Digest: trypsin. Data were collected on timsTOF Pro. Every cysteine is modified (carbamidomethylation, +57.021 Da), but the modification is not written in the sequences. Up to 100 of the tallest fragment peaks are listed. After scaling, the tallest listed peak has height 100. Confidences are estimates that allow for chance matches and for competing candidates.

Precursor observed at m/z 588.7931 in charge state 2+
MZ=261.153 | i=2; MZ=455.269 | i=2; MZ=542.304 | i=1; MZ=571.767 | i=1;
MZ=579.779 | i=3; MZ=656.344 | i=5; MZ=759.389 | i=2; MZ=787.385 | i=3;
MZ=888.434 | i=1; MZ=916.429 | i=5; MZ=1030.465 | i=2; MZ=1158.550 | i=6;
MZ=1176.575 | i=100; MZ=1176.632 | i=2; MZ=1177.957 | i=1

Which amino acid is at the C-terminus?
The residue is lysine (K).

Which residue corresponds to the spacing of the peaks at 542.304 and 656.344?
Here the gap is 114.040, a match for asparagine (N) with its residue mass of 114.043.

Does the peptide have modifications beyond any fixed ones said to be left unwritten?
None.

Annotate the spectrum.
261.153,y2
455.269,b4
542.304,b5
656.344,b6
787.385,b7
916.429,b8
1030.465,b9
759.389,a7
888.434,a8
579.779,precursor-H2O 2+
1176.575,precursor

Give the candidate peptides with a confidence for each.
RGQISNMENK
Assignment confidence: firm